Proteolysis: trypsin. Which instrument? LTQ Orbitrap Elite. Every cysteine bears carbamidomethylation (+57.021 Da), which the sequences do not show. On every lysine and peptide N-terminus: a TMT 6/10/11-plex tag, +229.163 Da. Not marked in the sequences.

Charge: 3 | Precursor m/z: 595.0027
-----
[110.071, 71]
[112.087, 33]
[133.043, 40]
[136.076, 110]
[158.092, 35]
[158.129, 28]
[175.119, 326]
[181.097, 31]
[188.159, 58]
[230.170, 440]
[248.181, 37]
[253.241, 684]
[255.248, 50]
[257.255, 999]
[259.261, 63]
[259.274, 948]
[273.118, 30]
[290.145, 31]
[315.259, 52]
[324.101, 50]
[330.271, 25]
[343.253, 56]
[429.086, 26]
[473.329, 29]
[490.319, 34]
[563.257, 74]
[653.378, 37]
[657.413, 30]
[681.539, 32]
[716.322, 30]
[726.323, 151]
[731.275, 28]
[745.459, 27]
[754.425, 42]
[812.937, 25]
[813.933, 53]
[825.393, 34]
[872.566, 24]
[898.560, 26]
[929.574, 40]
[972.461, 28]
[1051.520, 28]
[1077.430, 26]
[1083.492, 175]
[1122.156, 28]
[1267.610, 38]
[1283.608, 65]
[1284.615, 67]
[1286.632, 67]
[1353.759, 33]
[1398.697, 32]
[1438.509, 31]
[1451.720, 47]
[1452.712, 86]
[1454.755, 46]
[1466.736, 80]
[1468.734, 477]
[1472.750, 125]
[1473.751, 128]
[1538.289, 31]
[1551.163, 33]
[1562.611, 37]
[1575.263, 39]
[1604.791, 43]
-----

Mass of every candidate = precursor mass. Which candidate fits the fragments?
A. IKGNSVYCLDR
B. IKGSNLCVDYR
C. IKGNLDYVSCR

Answer A: IKGNSVYCLDR.

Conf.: high, 99%
Interpreted peaks:
* 112.087 = imm(R-NH3)
* 133.043 = imm(C(cam))
* 136.076 = imm(Y)
* 158.092 = y1-NH3
* 175.119 = y1
* 230.170 = intact tag
* 273.118 = y2-NH3
* 290.145 = y2
* 315.259 = a1
* 343.253 = b1
* 563.257 = y4
* 726.323 = y5
* 825.393 = y6
* 1083.492 = y9